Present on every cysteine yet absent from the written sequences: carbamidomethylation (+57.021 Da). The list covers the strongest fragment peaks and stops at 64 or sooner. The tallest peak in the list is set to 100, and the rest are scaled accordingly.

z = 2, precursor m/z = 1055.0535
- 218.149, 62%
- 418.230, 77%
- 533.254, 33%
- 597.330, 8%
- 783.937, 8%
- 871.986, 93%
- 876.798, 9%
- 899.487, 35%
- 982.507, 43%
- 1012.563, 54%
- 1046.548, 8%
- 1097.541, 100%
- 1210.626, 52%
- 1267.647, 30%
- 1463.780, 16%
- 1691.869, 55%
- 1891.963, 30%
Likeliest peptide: LGCPDRLAVDIGPVIDAEAK (confidence 0.90)
Molecular formula: C91H153N25O30S
Error: -0.5 ppm
Protein match: Bifunctional protein PutA (putA, Q88D80)
Protein positions: 944-963
Taxon: Pseudomonas putida
Measured neutral mass: 2108.092 Da
Order not shown by the fragments: L1-D5, R6-V9, P13-V14, A17-E18, A19-K20
Peak annotations:
1097.541	b10
418.230	y4
218.149	y2
1691.869	b16
1012.563	y10
1210.626	b11
982.507	b9
899.487	y9
533.254	y5
1891.963	b18
1267.647	b12
1463.780	b14
1046.548	p-NH3++
783.937	y15++

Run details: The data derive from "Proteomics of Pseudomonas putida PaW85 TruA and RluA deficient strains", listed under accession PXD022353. Derived from Pseudomonas putida KT2440. Sample details: strain: PaW85 (KT2440 isogenic); material: whole cells; genotype: wild type; medium: M9 glucose + casamino acids; time: mid-log phase. Enzyme used for proteolysis: trypsin. These spectra were measured on LTQ Orbitrap XL.